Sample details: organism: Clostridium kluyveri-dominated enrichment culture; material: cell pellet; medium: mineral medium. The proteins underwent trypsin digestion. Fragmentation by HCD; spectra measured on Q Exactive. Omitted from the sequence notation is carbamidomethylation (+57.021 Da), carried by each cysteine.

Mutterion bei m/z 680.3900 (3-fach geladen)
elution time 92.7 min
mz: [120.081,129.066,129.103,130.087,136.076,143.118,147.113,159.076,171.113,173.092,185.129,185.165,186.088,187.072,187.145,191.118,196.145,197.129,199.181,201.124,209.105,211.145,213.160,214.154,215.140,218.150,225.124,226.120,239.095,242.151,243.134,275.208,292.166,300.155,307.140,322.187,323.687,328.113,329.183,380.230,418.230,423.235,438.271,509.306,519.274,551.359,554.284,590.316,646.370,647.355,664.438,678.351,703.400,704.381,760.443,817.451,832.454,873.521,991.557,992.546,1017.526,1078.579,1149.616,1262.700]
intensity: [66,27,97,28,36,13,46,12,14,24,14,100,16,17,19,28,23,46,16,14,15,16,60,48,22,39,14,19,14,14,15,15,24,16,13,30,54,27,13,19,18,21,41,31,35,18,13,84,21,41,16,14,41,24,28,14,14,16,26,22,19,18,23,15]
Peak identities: 129.103 -> y1-H2O | 323.687 -> b6-H2O^2+ | 214.154 -> a2 | 147.113 -> y1 | 647.355 -> b6-NH3 | 438.271 -> y3 | 136.076 -> imm(Y) | 509.306 -> b5-H2O | 322.187 -> IAH internal | 130.087 -> y1-NH3 | 760.443 -> b7-NH3 | 328.113 -> PDD internal | 991.557 -> y8 | 1149.616 -> y10 | 646.370 -> b6-H2O | 423.235 -> TIAH internal | 380.230 -> b7-H2O^2+ | 551.359 -> y4 | 1078.579 -> y9 | 664.438 -> y5 | 873.521 -> b8-NH3 | 1262.700 -> y11 | 275.208 -> y2 | 225.124 -> b2-NH3 | 242.151 -> b2 | 554.284 -> PDDII internal
Rank 1: QITIAHIIASPDDIIYKK
Confidence: high
Modified residues: none | Error: +0.9 ppm | Cleavages seen: 10 of 17 | Precursor neutral mass: 2038.148 Da